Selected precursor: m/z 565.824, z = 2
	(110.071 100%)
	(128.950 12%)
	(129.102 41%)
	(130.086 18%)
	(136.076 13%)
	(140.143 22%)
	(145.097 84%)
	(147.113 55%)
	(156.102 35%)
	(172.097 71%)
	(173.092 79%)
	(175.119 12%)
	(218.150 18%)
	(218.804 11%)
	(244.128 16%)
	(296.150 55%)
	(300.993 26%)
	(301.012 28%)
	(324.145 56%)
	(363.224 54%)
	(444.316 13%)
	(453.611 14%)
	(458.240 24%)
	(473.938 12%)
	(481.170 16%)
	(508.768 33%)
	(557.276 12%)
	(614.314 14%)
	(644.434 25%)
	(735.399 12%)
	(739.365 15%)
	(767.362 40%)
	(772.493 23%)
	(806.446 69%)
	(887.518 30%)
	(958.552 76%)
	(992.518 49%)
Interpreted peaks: 147.113 = y1 +K, 444.316 = y4 +VVV, 644.434 = y5 +K[+72.0211], 772.493 = y6 +Q, 887.518 = y7 +D, 958.552 = y8 +A, 173.092 = b2 +TA, 244.128 = b3 +A, 129.102 = y1-H2O, 130.086 = y1-NH3, 145.097 = a2
Proposed peptides: {"TAADQK[+72.0211]VVVK": 0.90}
Formula: C49H87N13O17
Calculated monoisotopic mass: 1129.6343 Da
Backbone bonds with an ion: 6 of 9
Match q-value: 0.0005

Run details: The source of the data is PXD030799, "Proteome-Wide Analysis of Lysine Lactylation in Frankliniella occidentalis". Sample origin: Frankliniella sp. BIOUG14947-G11. Digest: trypsin. Recorded with HCD fragmentation (instrument: Q Exactive HF).